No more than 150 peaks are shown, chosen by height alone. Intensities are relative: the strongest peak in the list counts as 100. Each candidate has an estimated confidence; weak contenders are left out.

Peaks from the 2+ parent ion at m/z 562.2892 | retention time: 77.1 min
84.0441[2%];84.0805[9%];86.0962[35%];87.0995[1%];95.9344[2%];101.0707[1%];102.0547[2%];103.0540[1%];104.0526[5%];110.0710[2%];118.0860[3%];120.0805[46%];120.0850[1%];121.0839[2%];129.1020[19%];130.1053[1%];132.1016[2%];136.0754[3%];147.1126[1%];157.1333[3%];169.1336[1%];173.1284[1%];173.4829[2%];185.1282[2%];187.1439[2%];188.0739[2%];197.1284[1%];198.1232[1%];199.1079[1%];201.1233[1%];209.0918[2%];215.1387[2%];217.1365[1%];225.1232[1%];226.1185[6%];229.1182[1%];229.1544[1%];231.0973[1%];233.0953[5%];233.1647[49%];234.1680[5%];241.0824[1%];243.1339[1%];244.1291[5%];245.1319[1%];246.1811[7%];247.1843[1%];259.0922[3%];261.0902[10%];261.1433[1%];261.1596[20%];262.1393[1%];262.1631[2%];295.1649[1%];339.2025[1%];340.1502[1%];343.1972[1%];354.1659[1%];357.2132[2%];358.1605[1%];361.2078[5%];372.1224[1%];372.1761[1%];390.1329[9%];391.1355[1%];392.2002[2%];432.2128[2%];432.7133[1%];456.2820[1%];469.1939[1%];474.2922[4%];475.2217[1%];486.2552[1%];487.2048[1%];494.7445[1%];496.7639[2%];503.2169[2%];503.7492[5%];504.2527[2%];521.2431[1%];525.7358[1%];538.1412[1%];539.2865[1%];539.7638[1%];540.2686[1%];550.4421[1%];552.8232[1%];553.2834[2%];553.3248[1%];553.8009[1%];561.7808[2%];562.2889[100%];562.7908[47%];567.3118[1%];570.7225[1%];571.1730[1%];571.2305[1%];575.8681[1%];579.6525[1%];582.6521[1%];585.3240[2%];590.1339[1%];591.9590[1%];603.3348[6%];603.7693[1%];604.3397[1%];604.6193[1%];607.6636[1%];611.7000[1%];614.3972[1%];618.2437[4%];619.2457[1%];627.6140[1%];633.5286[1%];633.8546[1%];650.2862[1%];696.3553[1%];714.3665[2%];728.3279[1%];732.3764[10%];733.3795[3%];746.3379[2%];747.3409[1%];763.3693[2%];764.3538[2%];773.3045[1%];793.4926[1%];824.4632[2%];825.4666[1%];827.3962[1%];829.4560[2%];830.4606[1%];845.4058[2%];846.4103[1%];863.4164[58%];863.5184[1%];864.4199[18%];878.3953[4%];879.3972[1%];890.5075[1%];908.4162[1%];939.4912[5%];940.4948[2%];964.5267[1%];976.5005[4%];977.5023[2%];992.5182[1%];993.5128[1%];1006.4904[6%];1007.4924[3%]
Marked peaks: [(118.0860, "y(1) +V"), (246.1811, "y(2) +K"), (361.2078, "y(3) +D"), (474.2922, "y(4) +L"), (603.3348, "y(5) +E"), (732.3764, "y(6) +E"), (863.4164, "y(7) +M"), (432.2128, "y(7)^2"), (976.5005, "y(8) +I"), (261.1596, "b(2) +FI"), (392.2002, "b(3) +M"), (521.2431, "b(4) +E"), (650.2862, "b(5) +E"), (763.3693, "b(6) +L"), (878.3953, "b(7) +D"), (1006.4904, "b(8) +K"), (503.7492, "b(8)^2"), (229.1544, "y(2)-NH3"), (343.1972, "y(3)-H2O"), (456.2820, "y(4)-H2O"), (585.3240, "y(5)-H2O"), (714.3665, "y(6)-H2O"), (845.4058, "y(7)-H2O"), (494.7445, "b(8)-H2O^2"), (233.1647, "a(2)"), (553.2834, "prec-H2O^2"), (562.2889, "prec^2"), (201.1233, "internal-LD-CO"), (215.1387, "internal-EL-CO"), (217.1365, "internal-IM-CO"), (225.1232, "internal-EL-H2O"), (229.1182, "internal-LD"), (231.0973, "internal-EE-CO"), (233.0953, "internal-ME-CO"), (241.0824, "internal-EE-H2O"), (243.1339, "internal-EL"), (244.1291, "internal-DK"), (245.1319, "internal-IM"), (259.0922, "internal-EE"), (261.0902, "internal-ME"), (340.1502, "internal-ELD-H2O"), (354.1659, "internal-EEL-H2O"), (357.2132, "internal-LDK"), (358.1605, "internal-ELD"), (372.1224, "internal-MEE-H2O"), (372.1761, "internal-EEL"), (390.1329, "internal-MEE"), (486.2552, "internal-ELDK"), (487.2048, "internal-EELD"), (503.2169, "internal-IMEE"), (84.0441, "immonium E-H2O"), (84.0805, "immonium K-NH3"), (86.0962, "immonium L/I"), (102.0547, "immonium E"), (104.0526, "immonium M"), (120.0805, "immonium F"), (87.0995, "immonium L/I 13C"), (121.0839, "immonium F 13C"), (234.1680, "a(2) 13C"), (247.1843, "y(2) 13C"), (262.1631, "b(2) 13C"), (391.1355, "internal-MEE 13C"), (432.7133, "y(7)^2 13C"), (504.2527, "b(8)^2 13C"), (562.7908, "prec^2 13C"), (604.3397, "y(5) 13C"), (733.3795, "y(6) 13C"), (846.4103, "y(7)-H2O 13C"), (864.4199, "y(7) 13C"), (879.3972, "b(7) 13C"), (977.5023, "y(8) 13C"), (1007.4924, "b(8) 13C")]
Likeliest peptide: FIMEELDKV (0.99)
Chemical formula: C51H82N10O16S; Calculated monoisotopic mass: 1122.5631 Da; Intensity explained: 83%; Backbone bonds with an ion: 8 of 8; Protein match: Pannexin-1 (PANX1, Q96RD7); Protein positions: 141-149; Species: Homo sapiens; Residues the ladder does not order: none
Likely also present: ALDYRPLYL, charge 2, m/z 562.31; its peaks: y(1) 132.1016, b(2) 185.1282, y(2) 295.1649, y(6) 824.4632, b(7) 829.4560, y(7) 939.4912, b(8) 992.5182

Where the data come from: The sample was sourced from Homo sapiens. Sample details: run type: fraction series; strain: SK-N-MC expressing HLA-A*02:01; material: cells; health: Ewing sarcoma; treatment: interferon gamma; dose: 100 IU/mL; time: 24 h; extract: HLA class I peptides (bb7.2 immunoprecipitation); fraction: 7. Proteolytic digestion was not part of the sample preparation. MS2 spectra: HCD, acquired on Orbitrap Fusion.